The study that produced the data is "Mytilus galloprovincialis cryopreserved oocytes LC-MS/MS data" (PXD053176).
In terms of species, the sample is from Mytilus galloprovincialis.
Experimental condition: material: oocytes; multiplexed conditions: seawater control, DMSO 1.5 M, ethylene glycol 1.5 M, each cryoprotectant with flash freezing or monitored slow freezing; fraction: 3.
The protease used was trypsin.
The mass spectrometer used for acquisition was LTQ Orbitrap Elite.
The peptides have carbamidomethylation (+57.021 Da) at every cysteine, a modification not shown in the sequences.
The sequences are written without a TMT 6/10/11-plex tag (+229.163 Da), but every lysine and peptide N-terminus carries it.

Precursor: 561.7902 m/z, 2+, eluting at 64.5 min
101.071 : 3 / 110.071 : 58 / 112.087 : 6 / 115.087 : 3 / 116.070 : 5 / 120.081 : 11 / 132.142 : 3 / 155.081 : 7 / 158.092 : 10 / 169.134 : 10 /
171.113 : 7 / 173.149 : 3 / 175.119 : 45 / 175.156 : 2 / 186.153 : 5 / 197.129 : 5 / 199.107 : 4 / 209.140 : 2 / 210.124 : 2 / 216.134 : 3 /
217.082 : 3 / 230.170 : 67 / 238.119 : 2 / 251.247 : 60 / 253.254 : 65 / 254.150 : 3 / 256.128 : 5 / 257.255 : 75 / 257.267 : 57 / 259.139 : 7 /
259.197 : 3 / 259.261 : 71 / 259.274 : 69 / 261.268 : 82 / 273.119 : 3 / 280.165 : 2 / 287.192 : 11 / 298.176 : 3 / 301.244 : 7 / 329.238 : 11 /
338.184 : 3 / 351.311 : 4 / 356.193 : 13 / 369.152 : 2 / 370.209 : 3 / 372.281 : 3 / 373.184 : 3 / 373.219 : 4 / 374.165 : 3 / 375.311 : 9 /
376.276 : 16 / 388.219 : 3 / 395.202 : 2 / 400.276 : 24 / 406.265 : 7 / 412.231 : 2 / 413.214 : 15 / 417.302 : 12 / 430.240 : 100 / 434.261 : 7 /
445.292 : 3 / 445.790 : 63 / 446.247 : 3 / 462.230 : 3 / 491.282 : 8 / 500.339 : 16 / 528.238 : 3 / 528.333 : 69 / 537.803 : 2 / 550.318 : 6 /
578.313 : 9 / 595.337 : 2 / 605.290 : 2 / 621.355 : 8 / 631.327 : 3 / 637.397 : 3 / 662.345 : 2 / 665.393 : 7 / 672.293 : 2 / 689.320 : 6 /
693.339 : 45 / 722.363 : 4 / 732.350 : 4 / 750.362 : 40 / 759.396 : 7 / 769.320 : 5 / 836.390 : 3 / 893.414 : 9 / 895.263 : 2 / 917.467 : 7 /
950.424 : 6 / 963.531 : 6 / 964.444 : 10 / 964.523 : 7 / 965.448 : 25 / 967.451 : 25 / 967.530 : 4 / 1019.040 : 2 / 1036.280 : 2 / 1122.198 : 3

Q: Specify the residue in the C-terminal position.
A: R, arginine.

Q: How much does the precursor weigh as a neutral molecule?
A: From (m/z − 1.00728) × 2 we get 1121.566 Da.

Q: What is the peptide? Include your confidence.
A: GFGSDGPTR (confidence 99%)

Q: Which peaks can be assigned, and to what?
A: 430.240 [y4], 230.170 [tag ion], 693.339 [b5], 175.119 [y1], 750.362 [b6], 413.214 [y4-NH3], 356.193 [y3-NH3], 287.192 [b1], 120.081 [immonium F], 158.092 [y1-NH3], 578.313 [b4], 491.282 [b3], 434.261 [b2], 406.265 [a2], 259.139 [y2-NH3], 112.087 [immonium R-NH3], 689.320 [y7], 550.318 [a4], 256.128 [internal GPT], 732.350 [b6-H2O], 373.219 [y3], 722.363 [a6], 259.197 [a1], 528.238 [y5-NH3], 836.390 [y8], 412.231 [y4-H2O], 238.119 [internal GPT-H2O], 672.293 [y7-NH3]

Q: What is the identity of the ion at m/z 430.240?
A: The ion y4 accounts for m/z 430.240: the last 4 residues (GPTR), charge 1+.

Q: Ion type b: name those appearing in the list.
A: b1, b2, b3, b4, b5 and b6.

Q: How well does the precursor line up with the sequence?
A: From the calculated m/z, 561.7907, an error of -0.9 ppm follows.